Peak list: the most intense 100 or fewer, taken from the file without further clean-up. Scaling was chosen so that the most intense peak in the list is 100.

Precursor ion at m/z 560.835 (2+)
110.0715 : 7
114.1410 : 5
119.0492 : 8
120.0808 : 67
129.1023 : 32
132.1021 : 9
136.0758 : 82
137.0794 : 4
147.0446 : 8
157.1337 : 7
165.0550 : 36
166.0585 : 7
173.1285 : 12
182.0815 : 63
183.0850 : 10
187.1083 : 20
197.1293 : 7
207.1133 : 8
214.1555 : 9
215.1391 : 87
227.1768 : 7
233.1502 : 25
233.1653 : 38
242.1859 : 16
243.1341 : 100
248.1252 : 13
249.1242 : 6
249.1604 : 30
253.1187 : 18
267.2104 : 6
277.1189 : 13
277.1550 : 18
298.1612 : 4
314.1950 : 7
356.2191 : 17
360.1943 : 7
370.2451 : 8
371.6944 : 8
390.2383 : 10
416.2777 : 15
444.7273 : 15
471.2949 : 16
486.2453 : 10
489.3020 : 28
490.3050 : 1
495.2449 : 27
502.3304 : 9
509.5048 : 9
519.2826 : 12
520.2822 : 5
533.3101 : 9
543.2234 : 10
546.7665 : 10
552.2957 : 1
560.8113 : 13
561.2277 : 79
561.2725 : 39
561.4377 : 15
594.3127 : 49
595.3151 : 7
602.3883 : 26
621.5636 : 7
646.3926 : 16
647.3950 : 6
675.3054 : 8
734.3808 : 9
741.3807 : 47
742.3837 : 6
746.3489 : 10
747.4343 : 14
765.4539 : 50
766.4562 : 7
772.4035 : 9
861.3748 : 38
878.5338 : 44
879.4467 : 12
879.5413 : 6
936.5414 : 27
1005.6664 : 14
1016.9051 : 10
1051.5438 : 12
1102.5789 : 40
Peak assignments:
y1+ +I	132.1021
y2+ +T	233.1502
y4+ +KQ	489.3020
y5+ +L	602.3883
y6+ +Y	765.4539
y7+ +I	878.5338
b2+ +IE	243.1341
b3+ +I	356.2191
b4+ +Y	519.2826
y4-H2O+	471.2949
y6-H2O+	747.4343
a2+	215.1391
internal LKQ	370.2451
internal IYL	390.2383
internal YLKQ	533.3101
immonium Y	136.0758
immonium Y M+1	137.0794
y4+ M+1	490.3050
b4+ M+1	520.2822
y6+ M+1	766.4562
y7+ M+1	879.5413
Peptide: IEIYLKQTI 99%
Modifications: none
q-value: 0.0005
Organism: Homo sapiens
Order taken from the database: I1-E2, K6-Q7

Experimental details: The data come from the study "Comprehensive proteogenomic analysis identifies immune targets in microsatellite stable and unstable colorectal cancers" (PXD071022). Source organism: Homo sapiens. Conditions of this sample: material: primary tumor tissue (large intestine); clinical group: mucinous adenocarcinoma; extract: HLA class I peptides (W6/32 immunoprecipitation). Which protease was used? None; the peptides were measured undigested. Which instrument? Orbitrap Ascend.